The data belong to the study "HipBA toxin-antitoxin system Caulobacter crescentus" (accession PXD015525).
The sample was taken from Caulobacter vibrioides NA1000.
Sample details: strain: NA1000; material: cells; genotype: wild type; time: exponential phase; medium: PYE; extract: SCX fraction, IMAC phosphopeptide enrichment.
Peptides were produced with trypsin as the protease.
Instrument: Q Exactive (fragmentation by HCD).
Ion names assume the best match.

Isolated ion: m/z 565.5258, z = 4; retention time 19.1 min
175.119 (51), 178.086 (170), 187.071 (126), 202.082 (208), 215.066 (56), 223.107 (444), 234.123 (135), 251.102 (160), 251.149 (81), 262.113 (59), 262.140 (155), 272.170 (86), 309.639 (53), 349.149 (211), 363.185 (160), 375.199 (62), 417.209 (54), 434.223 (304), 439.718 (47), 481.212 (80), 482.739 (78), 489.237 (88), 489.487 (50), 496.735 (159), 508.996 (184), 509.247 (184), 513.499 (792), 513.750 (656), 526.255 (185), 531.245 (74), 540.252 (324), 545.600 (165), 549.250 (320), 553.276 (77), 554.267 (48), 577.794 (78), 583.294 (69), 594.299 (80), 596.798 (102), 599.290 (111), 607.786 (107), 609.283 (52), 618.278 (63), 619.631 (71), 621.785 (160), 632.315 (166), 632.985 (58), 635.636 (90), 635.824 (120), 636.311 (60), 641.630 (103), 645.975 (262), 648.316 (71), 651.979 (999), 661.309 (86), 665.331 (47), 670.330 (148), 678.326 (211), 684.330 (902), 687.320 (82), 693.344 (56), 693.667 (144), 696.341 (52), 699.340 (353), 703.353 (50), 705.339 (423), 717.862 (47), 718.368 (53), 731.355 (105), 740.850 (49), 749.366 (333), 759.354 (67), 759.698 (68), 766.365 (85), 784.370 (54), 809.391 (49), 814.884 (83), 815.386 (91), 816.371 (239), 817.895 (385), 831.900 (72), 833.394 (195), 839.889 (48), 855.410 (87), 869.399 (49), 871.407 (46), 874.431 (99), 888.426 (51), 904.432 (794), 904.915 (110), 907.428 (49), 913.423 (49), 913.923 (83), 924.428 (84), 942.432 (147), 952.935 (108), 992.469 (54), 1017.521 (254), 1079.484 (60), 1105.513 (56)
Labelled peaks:
m/z 187.071: internal DA
m/z 202.082: internal SN
m/z 223.107: a2
m/z 251.102: b2
m/z 251.149: internal LH
m/z 262.140: y2
m/z 349.149: internal SNF
m/z 363.185: y3
m/z 375.199: internal NFL
m/z 434.223: y4
m/z 531.245: y5-H2O
m/z 545.600: y16+++
m/z 549.250: y5
m/z 577.794: y11++
m/z 583.294: y17+++
m/z 609.283: b17+++
m/z 621.785: b11++
m/z 632.315: y18+++
m/z 648.316: y6
m/z 670.330: y19+++
m/z 678.326: b12++
m/z 687.320: y7-H2O
m/z 699.340: y20+++
m/z 705.339: y7
m/z 740.850: y15-NH3++
m/z 749.366: y15++
m/z 809.391: y16-NH3++
m/z 815.386: y8-H2O
m/z 816.371: y8-NH3
m/z 817.895: y16++
m/z 833.394: y8
m/z 874.431: y17++
m/z 904.432: y9
m/z 904.915: b17-NH3++
m/z 913.423: b17++
m/z 913.923: b17++ isotope
m/z 1017.521: y10
m/z 1105.513: b10
Best match: YSNFLHGQSAHIAQGVDATDK 99%
Molecular formula: C98H147N29O33 | Calculated monoisotopic mass: 2258.0716 Da | Bonds covered: 16 of 20 | Neutral mass: 2258.074 Da | Order taken from the database: G7-A10, D20-K21